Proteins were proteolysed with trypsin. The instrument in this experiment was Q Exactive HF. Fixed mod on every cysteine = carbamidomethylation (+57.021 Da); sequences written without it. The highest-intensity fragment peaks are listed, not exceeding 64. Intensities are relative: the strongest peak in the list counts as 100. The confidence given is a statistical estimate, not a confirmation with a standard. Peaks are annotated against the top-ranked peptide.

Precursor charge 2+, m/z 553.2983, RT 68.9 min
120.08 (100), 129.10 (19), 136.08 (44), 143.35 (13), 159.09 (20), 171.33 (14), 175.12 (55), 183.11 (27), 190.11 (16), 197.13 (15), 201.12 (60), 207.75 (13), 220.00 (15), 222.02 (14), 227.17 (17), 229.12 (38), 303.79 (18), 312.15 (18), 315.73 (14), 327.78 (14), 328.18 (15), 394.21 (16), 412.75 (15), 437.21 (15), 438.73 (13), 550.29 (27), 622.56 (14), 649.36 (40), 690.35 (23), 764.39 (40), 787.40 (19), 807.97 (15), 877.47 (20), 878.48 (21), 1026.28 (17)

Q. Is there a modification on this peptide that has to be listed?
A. None.

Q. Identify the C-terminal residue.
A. Arginine, i.e. R.

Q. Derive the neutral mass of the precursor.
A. It comes to 1104.582 Da, via (m/z − 1.00728) × 2.

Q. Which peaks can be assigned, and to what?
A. {"y1+ +R": 175.12, "y3+ +FD": 437.21, "y4+ +L": 550.29, "y5+ +V": 649.36, "y6+ +D": 764.39, "y7+ +L": 877.47, "b2+ +EV": 229.12, "a2+": 201.12, "internal-VLD": 328.18, "immonium F": 120.08, "y7+ isotope": 878.48}

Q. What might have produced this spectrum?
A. EVLDVLFDR 0.99

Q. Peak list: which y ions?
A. y1, y3, y4, y5, y6 and y7.

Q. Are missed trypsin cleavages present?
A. Missed sites: 0.

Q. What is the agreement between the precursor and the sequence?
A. Referenced to the computed m/z of 553.2980, the error is +0.5 ppm.